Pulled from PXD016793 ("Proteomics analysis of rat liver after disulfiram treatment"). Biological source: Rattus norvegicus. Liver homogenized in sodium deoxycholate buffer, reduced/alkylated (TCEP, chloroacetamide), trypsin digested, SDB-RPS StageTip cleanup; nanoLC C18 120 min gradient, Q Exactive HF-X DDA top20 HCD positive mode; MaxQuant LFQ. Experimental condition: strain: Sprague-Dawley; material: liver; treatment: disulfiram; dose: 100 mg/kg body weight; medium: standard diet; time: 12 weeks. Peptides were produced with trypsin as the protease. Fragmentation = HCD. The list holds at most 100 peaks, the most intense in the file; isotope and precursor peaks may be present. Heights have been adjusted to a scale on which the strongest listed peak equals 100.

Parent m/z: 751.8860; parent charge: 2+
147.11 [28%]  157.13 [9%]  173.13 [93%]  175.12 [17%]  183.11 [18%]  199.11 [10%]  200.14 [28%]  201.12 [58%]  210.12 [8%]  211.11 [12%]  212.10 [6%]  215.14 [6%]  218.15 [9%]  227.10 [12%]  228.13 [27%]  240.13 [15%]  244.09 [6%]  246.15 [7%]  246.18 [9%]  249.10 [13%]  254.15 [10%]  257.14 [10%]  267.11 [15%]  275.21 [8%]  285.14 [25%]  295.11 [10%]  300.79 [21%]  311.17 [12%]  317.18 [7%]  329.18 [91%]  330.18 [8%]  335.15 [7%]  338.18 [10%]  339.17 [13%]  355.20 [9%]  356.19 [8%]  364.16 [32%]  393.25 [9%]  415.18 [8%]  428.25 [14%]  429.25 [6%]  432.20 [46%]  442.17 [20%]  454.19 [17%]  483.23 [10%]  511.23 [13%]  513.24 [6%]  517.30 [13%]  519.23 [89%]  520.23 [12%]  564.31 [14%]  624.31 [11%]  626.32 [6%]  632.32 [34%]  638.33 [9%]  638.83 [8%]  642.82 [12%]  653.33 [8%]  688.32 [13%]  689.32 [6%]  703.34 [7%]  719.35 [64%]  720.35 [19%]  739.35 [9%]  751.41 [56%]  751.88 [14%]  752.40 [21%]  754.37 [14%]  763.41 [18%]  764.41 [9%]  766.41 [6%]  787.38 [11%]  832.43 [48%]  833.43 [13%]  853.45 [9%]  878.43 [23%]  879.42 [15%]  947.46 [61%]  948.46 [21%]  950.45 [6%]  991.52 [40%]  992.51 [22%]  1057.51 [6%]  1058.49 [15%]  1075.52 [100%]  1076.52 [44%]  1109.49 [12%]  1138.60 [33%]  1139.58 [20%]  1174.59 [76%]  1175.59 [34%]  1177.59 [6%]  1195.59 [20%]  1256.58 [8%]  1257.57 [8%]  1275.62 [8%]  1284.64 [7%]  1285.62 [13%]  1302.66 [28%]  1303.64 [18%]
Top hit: TVQVQDLSISPC(+57.02)R [0.99]
Formula: C62H107N19O22S
Matched intensity: 56%
From protein: Lymphatic vessel endothelial hyaluronan receptor 1 (Lyve1, A0ABK0LFD9)
Protein positions: 53-65
Species: Rattus norvegicus
Cleavage: one end was not made by the enzyme
Residues the ladder does not order: T1-V2
What each peak is: 173.13 (a2), 175.12 (y1), 183.11 (b2-H2O), 200.14 (int. VQ-CO), 201.12 (b2), 228.13 (int. VQ), 244.09 (int. QD), 311.17 (b3-H2O), 329.18 (b3), 330.18 (b3 iso1), 335.15 (y2), 356.19 (int. QVQ), 415.18 (y3-NH3), 428.25 (b4), 429.25 (b4 iso1), 432.20 (y3), 519.23 (y4), 520.23 (y4 iso1), 632.32 (y5), 642.82 (y11-H2O++), 653.33 (b6-H2O), 719.35 (y6), 720.35 (y6 iso1), 766.41 (b7-H2O), 832.43 (y7), 947.46 (y8), 948.46 (y8 iso1), 1057.51 (y9-H2O), 1058.49 (y9-NH3), 1075.52 (y9), 1076.52 (y9 iso1), 1174.59 (y10), 1175.59 (y10 iso1), 1284.64 (y11-H2O), 1285.62 (y11-NH3), 1302.66 (y11)